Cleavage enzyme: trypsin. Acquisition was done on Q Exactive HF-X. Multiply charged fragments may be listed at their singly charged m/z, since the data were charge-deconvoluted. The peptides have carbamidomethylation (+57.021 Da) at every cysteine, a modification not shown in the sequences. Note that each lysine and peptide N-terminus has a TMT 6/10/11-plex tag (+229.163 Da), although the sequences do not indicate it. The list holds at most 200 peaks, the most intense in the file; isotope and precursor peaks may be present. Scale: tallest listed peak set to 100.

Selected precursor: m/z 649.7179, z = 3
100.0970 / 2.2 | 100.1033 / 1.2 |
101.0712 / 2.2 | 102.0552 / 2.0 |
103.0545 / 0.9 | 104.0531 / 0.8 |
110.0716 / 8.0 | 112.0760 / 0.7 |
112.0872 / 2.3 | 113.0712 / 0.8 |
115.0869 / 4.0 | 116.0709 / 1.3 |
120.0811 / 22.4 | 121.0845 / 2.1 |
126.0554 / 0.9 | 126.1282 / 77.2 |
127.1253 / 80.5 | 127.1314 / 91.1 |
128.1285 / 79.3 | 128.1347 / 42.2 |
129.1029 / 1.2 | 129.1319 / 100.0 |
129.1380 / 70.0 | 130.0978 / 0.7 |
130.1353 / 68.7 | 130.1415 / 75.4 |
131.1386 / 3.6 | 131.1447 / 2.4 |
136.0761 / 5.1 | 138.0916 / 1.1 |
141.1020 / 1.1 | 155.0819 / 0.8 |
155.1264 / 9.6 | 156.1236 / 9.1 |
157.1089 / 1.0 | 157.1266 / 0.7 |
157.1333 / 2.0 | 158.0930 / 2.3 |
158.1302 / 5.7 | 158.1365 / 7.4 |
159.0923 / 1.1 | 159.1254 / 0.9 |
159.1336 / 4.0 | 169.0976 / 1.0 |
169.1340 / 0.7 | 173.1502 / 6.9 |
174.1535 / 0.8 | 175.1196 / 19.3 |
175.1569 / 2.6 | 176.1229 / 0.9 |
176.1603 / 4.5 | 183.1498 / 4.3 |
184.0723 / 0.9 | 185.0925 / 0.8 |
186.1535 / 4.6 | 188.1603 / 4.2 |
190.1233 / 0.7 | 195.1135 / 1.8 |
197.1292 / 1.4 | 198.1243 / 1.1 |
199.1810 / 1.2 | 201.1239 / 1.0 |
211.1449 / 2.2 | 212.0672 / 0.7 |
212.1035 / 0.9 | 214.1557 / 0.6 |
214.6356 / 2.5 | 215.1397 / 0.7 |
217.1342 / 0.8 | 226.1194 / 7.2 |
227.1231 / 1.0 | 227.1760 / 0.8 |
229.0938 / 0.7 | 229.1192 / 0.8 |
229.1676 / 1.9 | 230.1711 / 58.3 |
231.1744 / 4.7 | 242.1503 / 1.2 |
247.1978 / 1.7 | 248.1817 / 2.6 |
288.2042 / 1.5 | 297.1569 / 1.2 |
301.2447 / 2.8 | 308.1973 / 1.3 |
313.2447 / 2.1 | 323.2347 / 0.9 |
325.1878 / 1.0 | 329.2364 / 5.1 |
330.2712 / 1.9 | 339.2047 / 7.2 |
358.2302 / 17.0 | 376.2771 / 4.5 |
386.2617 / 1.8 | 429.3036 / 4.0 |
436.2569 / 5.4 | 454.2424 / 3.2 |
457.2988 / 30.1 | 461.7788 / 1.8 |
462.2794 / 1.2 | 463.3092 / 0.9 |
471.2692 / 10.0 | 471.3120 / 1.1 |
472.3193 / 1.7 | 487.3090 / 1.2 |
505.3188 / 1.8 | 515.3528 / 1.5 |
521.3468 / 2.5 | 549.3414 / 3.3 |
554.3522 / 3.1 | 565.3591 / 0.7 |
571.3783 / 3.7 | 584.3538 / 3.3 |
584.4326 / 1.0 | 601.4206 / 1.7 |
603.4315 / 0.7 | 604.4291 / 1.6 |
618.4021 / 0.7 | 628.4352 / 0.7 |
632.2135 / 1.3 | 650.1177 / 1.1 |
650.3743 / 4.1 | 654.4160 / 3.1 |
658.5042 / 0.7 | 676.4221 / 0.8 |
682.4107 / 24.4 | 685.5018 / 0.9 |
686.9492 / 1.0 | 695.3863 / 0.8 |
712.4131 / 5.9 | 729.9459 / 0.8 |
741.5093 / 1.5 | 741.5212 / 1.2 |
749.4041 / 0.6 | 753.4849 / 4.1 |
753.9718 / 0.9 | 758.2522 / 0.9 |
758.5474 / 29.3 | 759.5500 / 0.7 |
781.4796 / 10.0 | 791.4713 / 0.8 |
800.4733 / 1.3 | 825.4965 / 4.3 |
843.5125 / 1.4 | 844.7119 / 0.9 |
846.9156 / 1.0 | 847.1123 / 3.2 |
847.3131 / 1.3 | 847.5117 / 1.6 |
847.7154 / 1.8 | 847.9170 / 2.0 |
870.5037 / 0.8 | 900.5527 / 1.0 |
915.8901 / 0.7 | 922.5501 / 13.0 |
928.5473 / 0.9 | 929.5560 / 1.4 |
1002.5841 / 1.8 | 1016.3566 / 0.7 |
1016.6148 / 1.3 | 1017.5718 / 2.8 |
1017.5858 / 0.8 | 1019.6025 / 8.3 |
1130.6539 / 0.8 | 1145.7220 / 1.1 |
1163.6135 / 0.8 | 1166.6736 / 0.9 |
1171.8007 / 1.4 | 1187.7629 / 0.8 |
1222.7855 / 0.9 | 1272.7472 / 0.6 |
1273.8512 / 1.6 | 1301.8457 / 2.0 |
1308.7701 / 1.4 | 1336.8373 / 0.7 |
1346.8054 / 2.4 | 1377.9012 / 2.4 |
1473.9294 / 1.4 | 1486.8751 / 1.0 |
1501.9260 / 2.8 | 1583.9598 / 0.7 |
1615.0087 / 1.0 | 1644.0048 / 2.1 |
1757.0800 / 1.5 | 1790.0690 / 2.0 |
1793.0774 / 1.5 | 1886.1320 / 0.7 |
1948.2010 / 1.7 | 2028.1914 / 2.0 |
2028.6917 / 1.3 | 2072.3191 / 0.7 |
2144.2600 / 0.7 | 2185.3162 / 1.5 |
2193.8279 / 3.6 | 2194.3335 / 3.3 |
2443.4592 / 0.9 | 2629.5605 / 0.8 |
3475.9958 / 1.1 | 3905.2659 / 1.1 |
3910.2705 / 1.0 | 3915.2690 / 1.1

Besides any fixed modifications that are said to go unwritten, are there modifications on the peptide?
No, there is none to report.

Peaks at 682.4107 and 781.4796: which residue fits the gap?
That is a gap of 99.0689, so it matches valine (V) (residue mass 99.0684).

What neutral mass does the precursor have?
Applying (m/z − 1.00728) × 3 yields 1946.132 Da.

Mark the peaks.
175.1196 [y1], 471.2692 [y4], 584.3538 [y5], 712.4131 [y6], 825.4965 [y7], 922.5501 [y8], 461.7788 [y8^2+], 1019.6025 [y9], 1166.6736 [y10], 358.2302 [b1], 457.2988 [b2], 554.3522 [b3], 682.4107 [b4], 781.4796 [b5], 928.5473 [b6], 157.1089 [y1-H2O], 158.0930 [y1-NH3], 454.2424 [y4-NH3], 695.3863 [y6-NH3], 1002.5841 [y9-NH3], 429.3036 [a2], 654.4160 [a4], 753.4849 [a5], 900.5527 [a6], 297.1569 [int. PQA], 308.1973 [int. PPL], 325.1878 [int. VPQ], 339.2047 [int. PLQ], 436.2569 [int. PPLQ], 549.3414 [int. PPLQI], 101.0712 [imm(Q)], 112.0872 [imm(R-NH3)], 120.0811 [imm(F)], 230.1711 [tag ion], 126.1282 [reporter ion], 127.1253 [reporter ion], 127.1314 [reporter ion], 128.1285 [reporter ion], 128.1347 [reporter ion], 129.1319 [reporter ion], 129.1380 [reporter ion], 130.1353 [reporter ion], 130.1415 [reporter ion], 131.1386 [reporter ion], 131.1447 [reporter ion], 121.0845 [imm(F) iso1], 176.1229 [y1 iso1], 231.1744 [tag ion iso1], 462.2794 [y8^2+ iso1]

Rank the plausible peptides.
  QVPQVFPPLQIPQAR (0.99)

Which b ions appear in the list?
b1, b2, b3, b4, b5 and b6.

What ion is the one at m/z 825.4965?
The signal at m/z 825.4965 corresponds to y7, namely the last 7 residues (LQIPQAR), charge 1+.